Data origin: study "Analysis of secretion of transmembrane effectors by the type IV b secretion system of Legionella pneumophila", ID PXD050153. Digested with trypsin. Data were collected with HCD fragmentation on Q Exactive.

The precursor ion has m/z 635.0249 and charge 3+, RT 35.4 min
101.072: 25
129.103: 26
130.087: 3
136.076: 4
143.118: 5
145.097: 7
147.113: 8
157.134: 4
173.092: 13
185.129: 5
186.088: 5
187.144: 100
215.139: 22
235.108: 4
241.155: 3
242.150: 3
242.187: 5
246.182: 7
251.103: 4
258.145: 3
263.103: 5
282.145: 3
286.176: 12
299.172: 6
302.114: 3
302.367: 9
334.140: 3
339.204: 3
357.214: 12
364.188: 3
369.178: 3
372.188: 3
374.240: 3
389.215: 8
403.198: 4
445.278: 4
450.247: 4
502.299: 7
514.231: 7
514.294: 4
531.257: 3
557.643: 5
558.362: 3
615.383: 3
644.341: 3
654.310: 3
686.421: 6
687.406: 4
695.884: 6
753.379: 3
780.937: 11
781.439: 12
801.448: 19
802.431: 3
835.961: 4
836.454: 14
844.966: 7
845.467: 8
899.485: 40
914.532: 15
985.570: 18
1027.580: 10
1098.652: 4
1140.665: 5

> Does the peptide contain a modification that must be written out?
None to report.

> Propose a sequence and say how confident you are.
1) TLQGLSYLKPDELAQVK (confidence 99%)

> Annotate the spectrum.
Imm-Q = 101.072; y1-H2O = 129.103; y1-NH3 = 130.087; Imm-Y = 136.076; y1 = 147.113; LA-CO internal = 157.134; LA internal = 185.129; QG internal = 186.088; a2 = 187.144; b2 = 215.139; LQ internal = 242.150; LK internal = 242.187; y2 = 246.182; SY internal = 251.103; GLS internal = 258.145; LQG internal = 299.172; y3-NH3 = 357.214; LSY internal = 364.188; y3 = 374.240; y4 = 445.278; y8++ = 450.247; y9++ = 514.294; y5 = 558.362; PDELAQ internal = 654.310; y6 = 687.406; y12++ = 695.884; y14++ = 780.937; y14++ iso1 = 781.439; y7 = 802.431; y15-H2O++ = 835.961; y15-NH3++ = 836.454; y15++ = 844.966; y15++ iso1 = 845.467; y8 = 899.485; y9 = 1027.580; y10 = 1140.665
Probably mixed in: TAIAIDAIINQK, 2+, precursor 635.87. Ions: b2 = 173.092; b3 = 286.176; y3 = 389.215; y4 = 502.299; y5 = 615.383; y6 = 686.421; y7 = 801.448; y8 = 914.532; y9 = 985.570; y10 = 1098.652